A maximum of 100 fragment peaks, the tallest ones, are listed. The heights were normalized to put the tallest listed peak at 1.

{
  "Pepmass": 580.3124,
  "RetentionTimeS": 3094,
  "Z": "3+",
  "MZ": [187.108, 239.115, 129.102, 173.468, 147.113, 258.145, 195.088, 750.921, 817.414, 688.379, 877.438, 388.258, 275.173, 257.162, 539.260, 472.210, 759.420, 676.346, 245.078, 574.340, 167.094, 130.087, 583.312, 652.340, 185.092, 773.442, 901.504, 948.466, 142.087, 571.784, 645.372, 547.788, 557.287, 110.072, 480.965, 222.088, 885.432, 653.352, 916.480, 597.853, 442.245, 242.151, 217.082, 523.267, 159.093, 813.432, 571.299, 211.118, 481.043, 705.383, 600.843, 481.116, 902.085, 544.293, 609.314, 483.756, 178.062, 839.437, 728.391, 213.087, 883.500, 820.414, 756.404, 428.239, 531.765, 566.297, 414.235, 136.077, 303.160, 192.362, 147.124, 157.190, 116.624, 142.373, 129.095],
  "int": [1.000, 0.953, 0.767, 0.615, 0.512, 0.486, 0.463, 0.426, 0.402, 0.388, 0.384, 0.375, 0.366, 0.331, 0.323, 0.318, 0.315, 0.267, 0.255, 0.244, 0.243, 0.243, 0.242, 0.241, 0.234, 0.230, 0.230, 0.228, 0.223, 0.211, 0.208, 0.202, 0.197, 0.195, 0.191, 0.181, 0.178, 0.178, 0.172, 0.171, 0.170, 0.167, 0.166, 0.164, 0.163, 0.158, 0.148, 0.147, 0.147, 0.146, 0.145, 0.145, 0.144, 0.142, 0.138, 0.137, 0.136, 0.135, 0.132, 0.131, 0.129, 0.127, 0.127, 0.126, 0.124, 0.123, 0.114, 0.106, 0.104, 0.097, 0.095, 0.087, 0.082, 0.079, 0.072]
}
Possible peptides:
  THKGDIK[Carboxymethyl]QQAWIQK [likely]
Measured neutral mass: 1737.915 Da
Fragment ions: 239.115 [b2], 129.102 [y1-H2O], 147.113 [y1], 258.145 [y2-NH3], 750.921 [y12++], 388.258 [y3], 275.173 [y2], 257.162 [y2-H2O], 539.260 [b5], 676.346 [b11++], 574.340 [y4], 130.087 [y1-NH3], 583.312 [b10++], 652.340 [b6], 773.442 [y6], 901.504 [y7], 645.372 [y5], 547.788 [b9++], 110.072 [H immonium], 159.093 [W immonium], 211.118 [a2], 600.843 [y9++], 544.293 [y8++], 483.756 [b8++], 756.404 [y6-NH3], 414.235 [KGDI internal]

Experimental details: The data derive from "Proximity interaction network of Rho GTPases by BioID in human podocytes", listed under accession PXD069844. Organism(s): Homo sapiens. The sample: material: immortalized podocytes, streptavidin pulldown; treatment: BioID bait Rac1; genotype: wild type. The protease used was trypsin. The mass spectrometer was Orbitrap Fusion.